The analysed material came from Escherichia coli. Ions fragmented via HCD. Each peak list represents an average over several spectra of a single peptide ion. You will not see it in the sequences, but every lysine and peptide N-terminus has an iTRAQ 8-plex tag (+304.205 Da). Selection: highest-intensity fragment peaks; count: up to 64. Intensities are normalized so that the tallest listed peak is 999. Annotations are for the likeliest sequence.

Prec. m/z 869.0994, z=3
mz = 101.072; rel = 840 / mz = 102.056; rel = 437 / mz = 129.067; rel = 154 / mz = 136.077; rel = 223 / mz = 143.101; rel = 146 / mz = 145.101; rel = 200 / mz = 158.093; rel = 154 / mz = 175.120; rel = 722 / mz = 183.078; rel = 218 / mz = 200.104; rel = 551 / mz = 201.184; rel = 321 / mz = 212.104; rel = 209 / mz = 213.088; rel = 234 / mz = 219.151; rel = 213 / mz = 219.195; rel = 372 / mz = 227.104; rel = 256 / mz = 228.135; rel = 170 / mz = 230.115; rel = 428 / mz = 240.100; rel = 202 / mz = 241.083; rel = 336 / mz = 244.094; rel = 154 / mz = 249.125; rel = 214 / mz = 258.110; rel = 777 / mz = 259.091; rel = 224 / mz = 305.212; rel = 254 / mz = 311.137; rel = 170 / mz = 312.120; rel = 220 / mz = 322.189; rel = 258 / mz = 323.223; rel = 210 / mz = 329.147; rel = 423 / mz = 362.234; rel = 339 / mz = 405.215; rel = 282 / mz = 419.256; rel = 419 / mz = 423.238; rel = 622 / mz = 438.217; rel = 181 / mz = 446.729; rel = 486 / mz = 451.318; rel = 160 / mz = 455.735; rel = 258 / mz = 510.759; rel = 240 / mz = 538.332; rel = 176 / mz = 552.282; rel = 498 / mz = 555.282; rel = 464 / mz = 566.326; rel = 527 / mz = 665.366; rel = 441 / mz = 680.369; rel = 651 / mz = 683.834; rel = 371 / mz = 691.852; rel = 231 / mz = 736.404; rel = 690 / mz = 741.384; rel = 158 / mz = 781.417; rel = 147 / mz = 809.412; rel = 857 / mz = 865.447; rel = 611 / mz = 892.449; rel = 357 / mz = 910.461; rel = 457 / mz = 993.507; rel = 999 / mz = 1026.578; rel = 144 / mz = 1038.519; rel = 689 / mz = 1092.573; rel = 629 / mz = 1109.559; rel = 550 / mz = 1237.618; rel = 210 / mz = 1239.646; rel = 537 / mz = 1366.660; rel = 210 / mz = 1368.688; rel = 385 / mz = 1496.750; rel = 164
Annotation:
- immonium Q, 101.072
- immonium E, 102.056
- y1-NH3, 158.093
- y1, 175.120
- int(QA), 200.104
- int(TQ-H2O), 212.104
- int(VQ), 228.135
- int(TQ), 230.115
- int(QE-H2O), 240.100
- int(NE), 244.094
- int(TF), 249.125
- int(QE), 258.110
- cleaved tag, 305.212
- int(AQE-H2O), 311.137
- y2, 322.189
- int(AQE), 329.147
- b1, 362.234
- b2, 419.256
- y3, 423.238
- a3, 538.332
- y4, 552.282
- b3, 566.326
- y5, 665.366
- b4, 680.369
- y6, 736.404
- a5, 781.417
- b5, 809.412
- y7, 865.447
- b6-H2O, 892.449
- b6, 910.461
- y8, 993.507
- b7, 1038.519
- y9, 1092.573
- b8, 1109.559
- b9, 1237.618
- y10, 1239.646
- b10, 1366.660
- y11, 1368.688
- y12, 1496.750
Likeliest peptide: GGFNETQAQEFVQEALETFR
Posterior probability: 99%
Formula: C108[13C]7H173N30[15N]O38; Monoisotopic mass: 2604.2763 Da; Share of listed intensity explained: 73%; Bonds covered: 19 of 19; Protein: 2-oxoadipate dioxygenase/decarboxylase (ydcJ, P76097); Location: 170-189; Order not shown by the fragments: none